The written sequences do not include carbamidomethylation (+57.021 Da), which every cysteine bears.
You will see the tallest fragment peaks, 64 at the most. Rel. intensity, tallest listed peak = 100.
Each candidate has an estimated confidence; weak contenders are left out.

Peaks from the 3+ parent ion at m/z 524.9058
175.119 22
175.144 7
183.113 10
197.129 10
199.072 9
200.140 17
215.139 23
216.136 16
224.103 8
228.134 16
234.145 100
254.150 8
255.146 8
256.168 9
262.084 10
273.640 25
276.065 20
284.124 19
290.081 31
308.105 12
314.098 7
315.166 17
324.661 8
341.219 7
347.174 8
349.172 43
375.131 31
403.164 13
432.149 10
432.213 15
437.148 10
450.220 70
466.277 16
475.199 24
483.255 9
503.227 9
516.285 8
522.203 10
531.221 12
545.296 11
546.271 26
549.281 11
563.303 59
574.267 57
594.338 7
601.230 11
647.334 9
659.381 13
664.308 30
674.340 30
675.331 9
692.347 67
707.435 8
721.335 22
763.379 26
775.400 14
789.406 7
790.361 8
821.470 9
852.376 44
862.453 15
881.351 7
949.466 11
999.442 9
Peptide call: AKDCVFCELTDSK
Match confidence: 99%
Next best: n/a
Calculated mass: 1571.6960 Da | Bonds covered: 10 of 12 | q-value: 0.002 | Observed mass: 1571.696 Da | Peptide ends: one end was not made by the enzyme | Residues whose order the peaks leave open: A1-K2, S12-K13
Peak assignments: 234.145 [y2] | 349.172 [y3] | 450.220 [y4] | 563.303 [y5] | 692.347 [y6] | 852.376 [y7] | 999.442 [y8] | 200.140 [b2] | 315.166 [b3] | 475.199 [b4] | 574.267 [b5] | 721.335 [b6] | 216.136 [y2-18] | 432.213 [y4-18] | 545.296 [y5-18] | 546.271 [y5-17] | 273.640 [y5-17^2] | 674.340 [y6-18] | 183.113 [b2-17] | 197.129 [LT-18 internal] | 215.139 [LT internal] | 262.084 [CE-28 internal] | 276.065 [DC internal] | 290.081 [CE internal] | 308.105 [FC internal] | 375.131 [DCV internal] | 403.164 [CEL internal] | 437.148 [FCE internal] | 503.227 [KDCV internal] | 522.203 [DCVF internal]

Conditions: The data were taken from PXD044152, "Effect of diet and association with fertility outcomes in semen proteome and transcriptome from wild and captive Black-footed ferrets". organism=Mustela nigripes. Conditions of this sample: material: semen (pooled by diet group); method: C18 nanoLC 60 min, Orbitrap Exploris 480, data-dependent acquisition. The digestion used trypsin.